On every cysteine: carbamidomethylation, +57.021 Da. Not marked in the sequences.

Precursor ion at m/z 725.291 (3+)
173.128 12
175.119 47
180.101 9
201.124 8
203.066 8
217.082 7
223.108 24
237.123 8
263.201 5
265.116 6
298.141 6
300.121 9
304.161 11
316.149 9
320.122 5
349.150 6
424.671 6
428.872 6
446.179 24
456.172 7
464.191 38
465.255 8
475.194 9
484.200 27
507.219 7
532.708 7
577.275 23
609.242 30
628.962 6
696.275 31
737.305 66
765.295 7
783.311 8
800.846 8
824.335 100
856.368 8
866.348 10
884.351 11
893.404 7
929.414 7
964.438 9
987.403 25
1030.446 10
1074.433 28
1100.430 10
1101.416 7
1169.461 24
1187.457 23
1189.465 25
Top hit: RCEYSSTTDSYSCLCER (secure)
Chemical formula: C85H132N26O35S3; Monoisotopic mass: 2172.8511 Da; Backbone bonds with an ion: 14 of 16; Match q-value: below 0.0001; From protein: Uncharacterized protein (TRIADDRAFT_27868, B3S235); Position in protein: 268-284; Observed mass: 2172.851 Da; Residues the ladder does not order: R1-E3
Ions assigned: {"175.119": "y(1)", "203.066": "int(DS)", "217.082": "int(TD)", "304.161": "y(2)", "446.179": "b(3)", "464.191": "y(3)", "484.200": "b(8)-H2O²⁺", "577.275": "y(4)", "609.242": "b(4)", "696.275": "b(5)", "737.305": "y(5)", "765.295": "b(6)-H2O", "783.311": "b(6)", "824.335": "y(6)", "866.348": "b(7)-H2O", "884.351": "b(7)", "987.403": "y(7)", "1074.433": "y(8)", "1100.430": "b(9)", "1169.461": "b(10)-H2O", "1187.457": "b(10)", "1189.465": "y(9)"}

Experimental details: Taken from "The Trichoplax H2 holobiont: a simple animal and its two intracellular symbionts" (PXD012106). The sample material stems from Trichoplax sp. H2. Peptides were produced with trypsin as the protease. The mass spectrometer used was Q Exactive, with HCD as the fragmentation method.